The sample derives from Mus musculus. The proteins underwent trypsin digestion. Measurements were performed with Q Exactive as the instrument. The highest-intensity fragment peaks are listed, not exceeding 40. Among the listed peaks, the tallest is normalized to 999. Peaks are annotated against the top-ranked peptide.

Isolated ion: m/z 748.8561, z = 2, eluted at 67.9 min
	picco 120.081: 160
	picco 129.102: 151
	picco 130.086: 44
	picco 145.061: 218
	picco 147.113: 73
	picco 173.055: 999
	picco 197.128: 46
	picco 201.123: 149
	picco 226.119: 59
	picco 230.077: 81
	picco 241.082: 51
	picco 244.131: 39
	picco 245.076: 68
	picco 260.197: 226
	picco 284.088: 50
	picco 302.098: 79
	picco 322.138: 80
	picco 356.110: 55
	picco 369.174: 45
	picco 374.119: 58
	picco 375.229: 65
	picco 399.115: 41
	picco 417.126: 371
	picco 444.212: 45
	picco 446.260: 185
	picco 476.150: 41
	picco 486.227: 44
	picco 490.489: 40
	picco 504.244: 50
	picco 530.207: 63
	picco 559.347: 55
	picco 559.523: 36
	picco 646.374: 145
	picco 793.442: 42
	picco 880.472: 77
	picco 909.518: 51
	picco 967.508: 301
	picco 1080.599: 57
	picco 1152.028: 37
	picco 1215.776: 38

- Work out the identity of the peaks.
  173.055 is b1 | 417.126 is b3 | 967.508 is y9 | 260.197 is y2 | 145.061 is a1 | 446.260 is y4 | 120.081 is imm. F | 129.102 is y1-H2O | 201.123 is internal-LS | 646.374 is y6 | 322.138 is internal-SSF | 302.098 is b2 | 880.472 is y8 | 147.113 is y1 | 245.076 is internal-ED | 375.229 is y3 | 530.207 is b4 | 1080.599 is y10 | 559.347 is y5 | 284.088 is b2-H2O | 130.086 is y1-NH3 | 793.442 is y7 | 399.115 is b3-H2O

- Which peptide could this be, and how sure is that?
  {"[+43.0058]-EEDLSSFSIADLK": 0.90}

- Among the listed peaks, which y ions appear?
  y1, y2, y3, y4, y5, y6, y7, y8, y9 and y10.

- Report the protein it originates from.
  Leukotriene A-4 hydrolase (Lta4h, P24527), residues 481 to 493.